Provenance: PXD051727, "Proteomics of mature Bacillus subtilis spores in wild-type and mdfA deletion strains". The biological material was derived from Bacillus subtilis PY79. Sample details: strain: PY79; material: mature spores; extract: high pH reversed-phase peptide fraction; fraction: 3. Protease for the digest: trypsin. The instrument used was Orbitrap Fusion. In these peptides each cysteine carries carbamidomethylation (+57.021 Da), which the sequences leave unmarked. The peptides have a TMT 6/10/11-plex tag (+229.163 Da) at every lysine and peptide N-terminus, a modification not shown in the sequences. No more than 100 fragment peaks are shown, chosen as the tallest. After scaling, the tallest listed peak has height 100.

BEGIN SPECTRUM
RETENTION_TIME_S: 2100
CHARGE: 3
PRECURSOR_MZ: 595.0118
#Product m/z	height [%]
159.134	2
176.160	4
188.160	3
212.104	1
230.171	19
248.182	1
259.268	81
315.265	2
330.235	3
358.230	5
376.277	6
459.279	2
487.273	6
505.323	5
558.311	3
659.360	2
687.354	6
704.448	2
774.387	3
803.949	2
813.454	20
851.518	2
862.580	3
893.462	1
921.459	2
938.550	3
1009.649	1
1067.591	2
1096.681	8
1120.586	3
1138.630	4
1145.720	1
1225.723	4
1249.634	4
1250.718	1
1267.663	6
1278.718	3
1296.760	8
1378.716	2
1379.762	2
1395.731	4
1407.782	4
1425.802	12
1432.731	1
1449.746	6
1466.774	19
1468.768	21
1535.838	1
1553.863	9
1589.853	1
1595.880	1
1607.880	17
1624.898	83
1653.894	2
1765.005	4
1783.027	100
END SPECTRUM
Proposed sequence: QEAESFKEK, probability 99%
Formula: C71[13C]12H134N15[15N]3O24
Calculated monoisotopic mass: 1782.0132 Da
Precursor error: +0.2 ppm
Share of listed intensity explained: 40%
Bond coverage: 8 of 8
Protein: Phosphoenolpyruvate-protein phosphotransferase (ptsI, P08838)
Protein positions: 543-551
Measured neutral mass: 1782.014 Da
Order taken from the database: none
Marked peaks: precursor at 1783.027, whole tag at 230.171, y_8 at 1425.802, y_5 at 1096.681, y_7 at 1296.760, y_1 at 376.277, b_2 at 487.273, b_4 at 687.354, b_1 at 358.230, y_2 at 505.323, y_8-H2O at 1407.782, y_6 at 1225.723, b_5 at 774.387, a_1 at 330.235, y_3 at 862.580, b_3 at 558.311, b_7 at 1278.718, b_6 at 921.459, a_2 at 459.279, a_4 at 659.360, a_7 at 1250.718, y_4 at 1009.649, a_6 at 893.462